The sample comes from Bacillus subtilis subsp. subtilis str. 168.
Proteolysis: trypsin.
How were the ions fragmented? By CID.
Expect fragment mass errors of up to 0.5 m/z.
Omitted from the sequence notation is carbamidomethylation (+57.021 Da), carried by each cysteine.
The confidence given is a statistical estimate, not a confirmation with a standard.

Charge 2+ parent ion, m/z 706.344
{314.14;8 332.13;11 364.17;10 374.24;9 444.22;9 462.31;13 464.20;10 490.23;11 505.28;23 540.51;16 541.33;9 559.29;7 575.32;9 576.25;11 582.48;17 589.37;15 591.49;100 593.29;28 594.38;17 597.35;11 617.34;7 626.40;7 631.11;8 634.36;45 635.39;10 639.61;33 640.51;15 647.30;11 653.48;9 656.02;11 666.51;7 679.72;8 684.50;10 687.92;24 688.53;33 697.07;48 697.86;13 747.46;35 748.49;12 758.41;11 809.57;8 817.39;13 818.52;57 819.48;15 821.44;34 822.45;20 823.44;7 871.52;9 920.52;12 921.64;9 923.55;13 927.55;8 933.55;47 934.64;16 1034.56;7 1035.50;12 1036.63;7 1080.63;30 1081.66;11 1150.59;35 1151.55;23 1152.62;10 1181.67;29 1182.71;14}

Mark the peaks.
mz,ion
505.28,y4
634.36,y5
747.46,y6
818.52,y7
933.55,y8
1080.63,y9
1181.67,y10
591.49,y10^2+
656.02,y11^2+
332.13,b3
617.34,y5-17
314.14,b3-18
576.25,b5-18
647.30,b6-18
374.24,y3 or y6^2+
697.07,parent-18^2+
635.39,y5 isotope
748.49,y6 isotope
819.48,y7 isotope
934.64,y8 isotope
1081.66,y9 isotope
1182.71,y10 isotope

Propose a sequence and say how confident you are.
* TETFDAIEMAKR	very high, 99%

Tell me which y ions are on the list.
y4, y5, y6, y7, y8, y9, y10 and y11.

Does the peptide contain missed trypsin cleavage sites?
1: after K11.

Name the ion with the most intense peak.
Peak at m/z 591.49, assigned y10^2+: the last 10 residues (TFDAIEMAKR), charge 2+.

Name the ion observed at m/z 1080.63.
m/z 1080.63 represents y9, namely the last 9 residues (FDAIEMAKR), charge 1+.